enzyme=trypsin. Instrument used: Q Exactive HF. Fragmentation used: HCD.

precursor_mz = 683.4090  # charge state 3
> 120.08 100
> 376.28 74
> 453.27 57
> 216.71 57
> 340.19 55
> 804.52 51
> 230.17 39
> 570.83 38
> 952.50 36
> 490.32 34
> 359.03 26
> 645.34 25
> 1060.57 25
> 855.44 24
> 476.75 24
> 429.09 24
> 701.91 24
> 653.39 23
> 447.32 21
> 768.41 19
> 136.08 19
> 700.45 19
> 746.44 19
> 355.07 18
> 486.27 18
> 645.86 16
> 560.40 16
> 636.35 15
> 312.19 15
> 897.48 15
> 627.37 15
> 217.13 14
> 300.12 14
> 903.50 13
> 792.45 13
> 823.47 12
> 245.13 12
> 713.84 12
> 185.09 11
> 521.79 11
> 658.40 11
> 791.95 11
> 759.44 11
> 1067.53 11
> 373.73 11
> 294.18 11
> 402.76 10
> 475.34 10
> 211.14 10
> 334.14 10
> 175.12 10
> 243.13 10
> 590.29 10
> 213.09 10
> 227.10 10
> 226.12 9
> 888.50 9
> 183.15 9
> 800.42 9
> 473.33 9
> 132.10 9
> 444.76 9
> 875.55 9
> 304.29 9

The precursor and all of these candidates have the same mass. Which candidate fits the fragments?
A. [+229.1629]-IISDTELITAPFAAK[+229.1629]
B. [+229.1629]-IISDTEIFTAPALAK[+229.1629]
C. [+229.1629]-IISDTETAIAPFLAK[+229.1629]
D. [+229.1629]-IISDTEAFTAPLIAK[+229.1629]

Answer: C
The counts of b and y ions that match are 5 for A, 6 for B, 10 for C and 6 for D.

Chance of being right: 99%
Matched peaks: 120.08 [F immonium], 230.17 [whole tag], 376.28 [y1], 402.76 [y5(2+)], 447.32 [y2], 560.40 [y3], 658.40 [b4], 759.44 [b5], 804.52 [y5], 875.55 [y6], 888.50 [b6], 1060.57 [b8]